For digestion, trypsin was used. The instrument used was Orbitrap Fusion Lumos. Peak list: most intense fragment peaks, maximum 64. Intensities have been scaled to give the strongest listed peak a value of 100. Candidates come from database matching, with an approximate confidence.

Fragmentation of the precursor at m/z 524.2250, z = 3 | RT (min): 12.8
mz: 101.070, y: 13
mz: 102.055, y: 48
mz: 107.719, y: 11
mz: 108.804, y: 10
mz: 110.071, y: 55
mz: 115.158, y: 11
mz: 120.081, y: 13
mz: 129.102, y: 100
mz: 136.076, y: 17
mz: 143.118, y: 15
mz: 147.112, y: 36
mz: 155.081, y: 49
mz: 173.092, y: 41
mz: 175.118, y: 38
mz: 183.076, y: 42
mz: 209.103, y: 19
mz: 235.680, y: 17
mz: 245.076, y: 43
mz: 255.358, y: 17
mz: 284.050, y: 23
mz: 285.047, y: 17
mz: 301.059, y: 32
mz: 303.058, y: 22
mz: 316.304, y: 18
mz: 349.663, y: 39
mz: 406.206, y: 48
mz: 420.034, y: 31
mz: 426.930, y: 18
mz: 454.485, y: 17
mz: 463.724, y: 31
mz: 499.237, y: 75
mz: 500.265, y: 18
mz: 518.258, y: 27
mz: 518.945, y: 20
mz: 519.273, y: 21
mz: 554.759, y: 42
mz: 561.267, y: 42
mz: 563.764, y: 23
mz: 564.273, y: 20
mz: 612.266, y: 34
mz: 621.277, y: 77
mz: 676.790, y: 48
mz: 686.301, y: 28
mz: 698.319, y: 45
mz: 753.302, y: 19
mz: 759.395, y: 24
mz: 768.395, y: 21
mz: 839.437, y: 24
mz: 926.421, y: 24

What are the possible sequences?
EAEDEADLHEEGAR (confident)

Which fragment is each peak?
175.118 -> y1 +R; 561.267 -> y5; 698.319 -> y6 +H; 349.663 -> y6^2+; 406.206 -> y7^2+ +L; 926.421 -> y8 +D; 463.724 -> y8^2+; 499.237 -> y9^2+ +A; 563.764 -> y10^2+ +E; 621.277 -> y11^2+ +D; 554.759 -> y10-H2O^2+; 612.266 -> y11-H2O^2+; 676.790 -> y12-H2O^2+; 183.076 -> b2-H2O; 102.055 -> a1; 173.092 -> a2; 245.076 -> internal ED; 110.071 -> imm. H

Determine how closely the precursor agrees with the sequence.
m/z (calc) = 524.2254; error = -0.7 ppm.

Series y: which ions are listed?
y1, y5, y6, y7, y8, y9, y10 and y11.